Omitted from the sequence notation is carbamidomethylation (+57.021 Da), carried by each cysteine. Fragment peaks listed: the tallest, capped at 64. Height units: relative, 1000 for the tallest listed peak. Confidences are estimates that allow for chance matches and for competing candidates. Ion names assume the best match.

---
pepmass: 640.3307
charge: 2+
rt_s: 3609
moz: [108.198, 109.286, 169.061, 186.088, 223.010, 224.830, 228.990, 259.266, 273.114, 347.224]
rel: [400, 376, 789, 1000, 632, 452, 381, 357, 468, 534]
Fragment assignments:
| m/z | ion |
|---|---|
| 347.224 | y3 +TVK |
| 186.088 | b2 +GQ |
| 273.114 | b3 +S |
| 169.061 | b2-NH3 |
Likeliest peptide: GQSFDVVAETVK
Probability correct: 0.90
Formula: C56H90N14O20 | Calculated mass: 1278.6456 Da | Backbone bonds with an ion: 3 of 11 | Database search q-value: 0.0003 | Protein's organism: Streptococcus pneumoniae | Order taken from the database: G1-Q2, F4-E9, T10-K12

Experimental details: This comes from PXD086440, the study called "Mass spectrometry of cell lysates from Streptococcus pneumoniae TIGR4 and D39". Species listed for the study: Streptococcus pneumoniae TIGR4 and Streptococcus pneumoniae D39. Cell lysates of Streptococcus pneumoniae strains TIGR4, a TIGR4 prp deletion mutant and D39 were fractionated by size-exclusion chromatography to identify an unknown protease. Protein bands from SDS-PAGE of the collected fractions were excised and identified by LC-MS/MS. Peptides were produced with trypsin as the protease. The experiment used Q Exactive HF as its mass spectrometer.